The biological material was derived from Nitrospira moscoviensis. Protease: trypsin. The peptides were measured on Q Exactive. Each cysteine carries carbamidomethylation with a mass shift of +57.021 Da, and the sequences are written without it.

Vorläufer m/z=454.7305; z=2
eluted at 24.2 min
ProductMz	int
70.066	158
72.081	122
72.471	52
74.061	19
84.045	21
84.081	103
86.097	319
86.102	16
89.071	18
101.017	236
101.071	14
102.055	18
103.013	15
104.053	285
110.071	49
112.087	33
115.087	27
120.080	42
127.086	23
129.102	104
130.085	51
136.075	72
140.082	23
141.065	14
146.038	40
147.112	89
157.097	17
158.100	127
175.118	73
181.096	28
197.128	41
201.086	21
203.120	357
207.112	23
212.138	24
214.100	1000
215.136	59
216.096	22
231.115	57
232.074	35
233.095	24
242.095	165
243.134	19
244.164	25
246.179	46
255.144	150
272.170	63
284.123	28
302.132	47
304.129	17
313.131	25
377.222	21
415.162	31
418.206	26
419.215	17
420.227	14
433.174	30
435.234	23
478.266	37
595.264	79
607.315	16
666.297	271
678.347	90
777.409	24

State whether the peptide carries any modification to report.
No modifications to list.

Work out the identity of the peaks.
a2 at 203.120 | immonium M at 104.053 | immonium V at 72.081 | y1-18 at 129.102 | immonium K-17 at 84.081 | y6 at 678.347 | y1 at 147.112 | b2 at 231.115 | y1-17 at 130.085 | int AET at 302.132 | y2 at 246.179 | y4 at 478.266 | int AETM at 433.174 | int AET-18 at 284.123 | y7 at 777.409 | immonium E-18 at 84.045 | y3 at 377.222 | immonium T at 74.061 | immonium E at 102.055 | y5 at 607.315

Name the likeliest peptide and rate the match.
MVAETMVK
Match probability: 0.99